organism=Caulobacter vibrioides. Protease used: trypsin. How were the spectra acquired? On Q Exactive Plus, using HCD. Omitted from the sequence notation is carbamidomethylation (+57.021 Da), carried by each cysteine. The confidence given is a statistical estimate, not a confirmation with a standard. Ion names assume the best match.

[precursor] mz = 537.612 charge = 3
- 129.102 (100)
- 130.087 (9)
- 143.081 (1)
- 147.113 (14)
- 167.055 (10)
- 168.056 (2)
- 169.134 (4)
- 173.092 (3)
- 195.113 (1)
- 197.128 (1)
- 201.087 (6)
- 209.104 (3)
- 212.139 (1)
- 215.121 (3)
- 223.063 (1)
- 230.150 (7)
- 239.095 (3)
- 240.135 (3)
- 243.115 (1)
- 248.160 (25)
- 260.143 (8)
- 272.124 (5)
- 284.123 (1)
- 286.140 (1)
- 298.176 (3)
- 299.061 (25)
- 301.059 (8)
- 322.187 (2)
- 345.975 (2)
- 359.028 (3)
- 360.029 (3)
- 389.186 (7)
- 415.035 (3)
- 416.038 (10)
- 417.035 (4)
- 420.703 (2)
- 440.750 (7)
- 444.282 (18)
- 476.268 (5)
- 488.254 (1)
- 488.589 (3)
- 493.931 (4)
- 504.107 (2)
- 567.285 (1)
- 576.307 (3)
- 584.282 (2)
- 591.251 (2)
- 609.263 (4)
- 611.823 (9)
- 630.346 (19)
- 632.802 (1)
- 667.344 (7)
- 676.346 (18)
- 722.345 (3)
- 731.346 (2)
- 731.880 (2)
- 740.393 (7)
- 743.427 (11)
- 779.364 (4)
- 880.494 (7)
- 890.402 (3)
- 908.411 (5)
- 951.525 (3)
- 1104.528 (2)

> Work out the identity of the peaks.
* 147.113 = y1
* 248.160 = y2
* 444.282 = y4
* 630.346 = y6
* 743.427 = y7
* 880.494 = y8
* 440.750 = y8^2
* 951.525 = y9
* 476.268 = y9^2
* 576.307 = y11^2
* 611.823 = y12^2
* 676.346 = y13^2
* 740.393 = y14^2
* 493.931 = y14^3
* 260.143 = b2
* 389.186 = b3
* 731.346 = b7
* 584.282 = b11^2
* 632.802 = b12^2
* 129.102 = y1-H2O
* 130.087 = y1-NH3
* 230.150 = y2-H2O
* 667.344 = y13-H2O^2
* 731.880 = y14-NH3^2
* 243.115 = b2-NH3
* 143.081 = AA internal
* 169.134 = PV-CO internal
* 173.092 = EA-CO internal
* 197.128 = PV internal
* 201.087 = EA internal
* 209.104 = AH internal
* 272.124 = EAA internal
* 284.123 = GEP internal
* 298.176 = PVT internal
* 322.187 = AHL internal

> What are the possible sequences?
MKEAAEAHLGEPVTK (99%)